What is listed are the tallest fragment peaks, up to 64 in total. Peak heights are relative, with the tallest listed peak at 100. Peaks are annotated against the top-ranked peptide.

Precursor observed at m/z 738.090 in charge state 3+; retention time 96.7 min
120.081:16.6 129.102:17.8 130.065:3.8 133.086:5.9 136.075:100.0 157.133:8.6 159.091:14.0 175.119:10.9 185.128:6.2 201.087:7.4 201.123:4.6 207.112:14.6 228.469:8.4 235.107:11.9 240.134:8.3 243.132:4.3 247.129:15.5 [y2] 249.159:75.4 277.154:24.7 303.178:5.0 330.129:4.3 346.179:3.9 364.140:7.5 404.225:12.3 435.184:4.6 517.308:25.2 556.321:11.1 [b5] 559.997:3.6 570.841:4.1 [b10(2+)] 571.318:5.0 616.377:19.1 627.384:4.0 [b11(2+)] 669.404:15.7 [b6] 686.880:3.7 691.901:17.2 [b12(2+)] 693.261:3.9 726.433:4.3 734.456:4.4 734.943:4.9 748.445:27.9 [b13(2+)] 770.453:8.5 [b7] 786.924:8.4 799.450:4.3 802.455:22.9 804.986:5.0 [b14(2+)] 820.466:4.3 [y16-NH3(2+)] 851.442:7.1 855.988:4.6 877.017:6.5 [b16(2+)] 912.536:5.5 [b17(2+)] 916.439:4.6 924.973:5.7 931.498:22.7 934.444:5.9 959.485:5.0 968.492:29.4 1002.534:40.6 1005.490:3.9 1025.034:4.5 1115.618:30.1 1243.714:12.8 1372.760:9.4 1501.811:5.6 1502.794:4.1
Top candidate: TRQAVITKELIEIISGAAALD, probability 0.99
Chemical formula: C97H170N26O32; Monoisotopic mass: 2211.2474 Da; Share of listed intensity explained: 15%; Cleavages seen: 11 of 20; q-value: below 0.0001; Protein match: ATP synthase F(1) complex subunit gamma, mitochondrial (ATP5F1C, P36542); Residues: 278-298; Precursor neutral mass: 2211.248 Da
Further peaks fit a co-eluting peptide: YLSFEAEEKLAEWVLTQR (3+), giving y1 175.119, b2 277.154, y2 303.178, y3 404.225, y4 517.308, y5 616.377, y6 802.455, y7 931.498, y8 1002.534, y9 1115.618, y10 1243.714, y11 1372.760, y12 1501.811

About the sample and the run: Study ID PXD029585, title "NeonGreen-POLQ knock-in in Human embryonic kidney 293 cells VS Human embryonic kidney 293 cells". Sample source (organism): Homo sapiens. Nuclear extracts (5 mg) immunoprecipitated with mNeonGreen-Trap magnetic agarose beads, on-bead trypsin/LysC digestion, C18 StageTip desalting; label-free nanoLC-MS/MS on Orbitrap Exploris 480. Sample conditions: strain: HEK-293T; material: nuclear extract; extract: mNeonGreen-Trap immunoprecipitation. Proteolysis was carried out with trypsin. The mass spectrometer used was Orbitrap Exploris 480, with HCD as the fragmentation method.